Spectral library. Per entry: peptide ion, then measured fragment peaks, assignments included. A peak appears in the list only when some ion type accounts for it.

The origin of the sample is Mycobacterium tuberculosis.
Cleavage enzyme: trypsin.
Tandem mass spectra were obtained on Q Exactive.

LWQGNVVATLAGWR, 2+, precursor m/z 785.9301
- 158.094	6 y1-NH3
- 159.093	32 immonium W
- 175.118	31 y1
- 186.087	11 internal QG
- 272.178	43 a2
- 300.131	12 internal QGN
- 300.170	45 b2
- 315.146	14 internal WQ
- 370.208	5 internal GNVV
- 399.198	9 internal QGNV
- 418.219	13 y3
- 428.229	7 b3
- 472.223	10 y4-NH3
- 489.259	17 y4
- 582.268	9 b5-NH3
- 602.336	11 y5
- 681.332	6 b6-NH3
- 698.370	8 b6
- 703.386	25 y6
- 774.424	71 y7
- 873.507	100 y8
- 972.559	22 y9
- 1086.621	18 y10
- 1143.636	91 y11
- 1254.657	17 y12-NH3
- 1271.686	46 y12
ID confidence: very high, 99%

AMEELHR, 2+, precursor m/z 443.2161
- 175.090	100 a2
- 175.120	76 y1
- 203.084	28 b2
- 312.175	18 y2
- 425.266	27 y3
- 554.309	61 y4
- 683.357	93 y5
ID confidence: very high, 99%